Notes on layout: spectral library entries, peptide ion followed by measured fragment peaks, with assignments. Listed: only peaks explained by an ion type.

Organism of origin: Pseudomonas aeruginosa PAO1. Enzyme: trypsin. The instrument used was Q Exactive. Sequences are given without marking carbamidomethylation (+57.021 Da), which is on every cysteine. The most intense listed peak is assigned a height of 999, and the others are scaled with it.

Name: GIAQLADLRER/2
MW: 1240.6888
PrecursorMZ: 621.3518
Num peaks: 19
86.097 999 imm L/I
101.071 120 imm Q
112.087 212 imm R-NH3
143.118 639 a2
171.112 513 b2
175.119 864 y1
242.150 358 b3
304.163 227 y2
370.207 91 b4
500.781 236 y8 2+
536.299 512 y9 2+
556.320 107 y4-NH3
573.347 617 y4
612.345 117 prec-H2O 2+
612.838 272 prec-NH3 2+
742.385 351 y6-NH3
759.406 248 y6
855.463 285 y7-NH3
1000.546 93 y8
Confidence: firm